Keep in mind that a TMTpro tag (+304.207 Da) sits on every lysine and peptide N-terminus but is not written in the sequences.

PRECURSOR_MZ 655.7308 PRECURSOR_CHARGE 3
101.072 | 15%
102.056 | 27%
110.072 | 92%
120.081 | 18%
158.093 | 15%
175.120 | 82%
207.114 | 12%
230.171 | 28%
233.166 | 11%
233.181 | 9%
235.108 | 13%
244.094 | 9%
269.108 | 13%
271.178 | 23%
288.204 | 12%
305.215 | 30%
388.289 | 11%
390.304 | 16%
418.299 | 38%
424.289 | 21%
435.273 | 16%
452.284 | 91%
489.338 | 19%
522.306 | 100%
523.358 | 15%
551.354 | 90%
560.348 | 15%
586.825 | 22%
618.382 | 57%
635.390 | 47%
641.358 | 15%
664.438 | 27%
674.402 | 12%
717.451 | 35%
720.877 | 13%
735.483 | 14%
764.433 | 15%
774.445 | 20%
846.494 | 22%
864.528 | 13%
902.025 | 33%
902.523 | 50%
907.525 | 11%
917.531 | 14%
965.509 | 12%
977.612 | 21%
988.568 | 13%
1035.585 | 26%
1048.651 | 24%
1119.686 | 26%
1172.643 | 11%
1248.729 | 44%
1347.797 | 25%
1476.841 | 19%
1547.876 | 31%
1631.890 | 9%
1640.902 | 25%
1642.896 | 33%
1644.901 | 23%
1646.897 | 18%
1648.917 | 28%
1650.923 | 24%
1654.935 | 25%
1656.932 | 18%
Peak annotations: 175.120 = y(1) | 735.483 = y(3) | 864.528 = y(4) | 977.612 = y(5) | 1048.651 = y(6) | 1119.686 = y(7) | 560.348 = y(7)++ | 1248.729 = y(8) | 1347.797 = y(9) | 674.402 = y(9)++ | 1476.841 = y(10) | 1547.876 = y(11) | 774.445 = y(11)++ | 418.299 = b(1) | 489.338 = b(2) | 618.382 = b(3) | 717.451 = b(4) | 846.494 = b(5) | 917.531 = b(6) | 988.568 = b(7) | 158.093 = y(1)-NH3 | 390.304 = a(1) | 101.072 = imm(Q) | 102.056 = imm(E) | 305.215 = cleaved tag
Proposed sequence: LAEVEAALEKQR
Posterior probability: 99%
Formula: C74[13C]14H151N19[15N]4O26; Calculated mass: 1964.1552 Da; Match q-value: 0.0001; Protein match: Plectin (Plec, Q9QXS1); Location: 1507-1518; Measured neutral mass: 1964.171 Da; Order taken from the database: K10-Q11

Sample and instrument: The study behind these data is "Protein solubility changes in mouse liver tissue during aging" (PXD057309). Sample organism: Mus musculus. Conditions of this sample: run type: fraction series; material: liver; fraction: 48. Enzyme: trypsin. How were the spectra acquired? On Orbitrap Exploris 480, using HCD.